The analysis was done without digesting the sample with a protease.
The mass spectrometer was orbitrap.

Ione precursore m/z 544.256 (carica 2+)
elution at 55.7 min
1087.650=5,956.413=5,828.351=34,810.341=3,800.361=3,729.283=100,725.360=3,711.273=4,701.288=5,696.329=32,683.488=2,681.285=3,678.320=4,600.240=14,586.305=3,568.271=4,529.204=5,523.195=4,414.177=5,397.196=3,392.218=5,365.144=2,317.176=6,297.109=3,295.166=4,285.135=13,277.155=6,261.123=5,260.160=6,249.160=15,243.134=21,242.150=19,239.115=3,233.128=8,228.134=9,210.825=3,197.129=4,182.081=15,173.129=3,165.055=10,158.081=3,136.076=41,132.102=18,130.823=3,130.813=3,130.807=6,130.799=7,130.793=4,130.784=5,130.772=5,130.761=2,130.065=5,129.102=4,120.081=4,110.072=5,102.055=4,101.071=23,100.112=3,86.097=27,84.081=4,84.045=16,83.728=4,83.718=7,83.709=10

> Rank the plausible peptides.
FHEDAEVQL
How sure: high, 99%

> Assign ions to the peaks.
{"132.102": "y1", "260.160": "y2", "285.135": "b2", "414.177": "b3", "529.204": "b4", "600.240": "b5", "729.283": "b6", "365.144": "b6^2", "828.351": "b7", "956.413": "b8", "242.150": "y2-H2O", "243.134": "y2-NH3", "711.273": "b6-H2O", "810.341": "b7-H2O", "701.288": "a6", "800.361": "a7", "228.134": "int(VQ)", "84.045": "Imm-E-H2O", "86.097": "Imm-L/I", "101.071": "Imm-Q", "102.055": "Imm-E", "110.072": "Imm-H", "120.081": "Imm-F"}